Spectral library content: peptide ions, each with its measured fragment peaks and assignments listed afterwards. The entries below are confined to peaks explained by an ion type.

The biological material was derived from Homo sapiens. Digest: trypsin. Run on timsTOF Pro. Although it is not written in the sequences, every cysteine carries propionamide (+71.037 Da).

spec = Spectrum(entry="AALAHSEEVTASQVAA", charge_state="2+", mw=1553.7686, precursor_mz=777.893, ms2=[(315.165, 14, "internal-SQV"), (322.190, 29, "internal-LAH"), (457.242, 13, "y5-H2O"), (464.256, 9, "b5"), (496.249, 49, "b10-H2O^2"), (505.253, 66, "b10^2"), (531.766, 49, "b11-H2O^2"), (540.769, 44, "b11^2"), (575.283, 46, "b12-H2O^2"), (584.288, 32, "b12^2"), (584.792, 43, "b12^2 M+1"), (630.301, 10, "y7-NH3"), (639.311, 51, "b13-H2O^2"), (680.336, 25, "b7"), (689.345, 16, "b14-NH3^2"), (697.850, 37, "b14^2"), (698.353, 46, "b14^2 M+1"), (809.380, 34, "b8"), (908.448, 100, "b9"), (991.486, 32, "b10-H2O"), (1009.493, 59, "b10"), (1062.523, 21, "b11-H2O"), (1080.531, 45, "b11"), (1149.555, 25, "b12-H2O"), (1167.575, 11, "b12"), (1295.618, 28, "b13")])
Conf.: 99%

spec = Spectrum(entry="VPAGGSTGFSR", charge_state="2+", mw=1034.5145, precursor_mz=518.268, ms2=[(449.214, 2, "y4-NH3"), (459.725, 5, "y10-H2O^2"), (466.241, 11, "y4"), (468.732, 61, "y10^2"), (550.264, 3, "y5-NH3"), (567.289, 7, "y5"), (654.325, 12, "y6"), (711.343, 18, "y7"), (750.353, 2, "y8-H2O"), (768.364, 69, "y8"), (821.385, 3, "y9-H2O"), (839.402, 100, "y9"), (936.452, 21, "y10")])
Conf.: 99%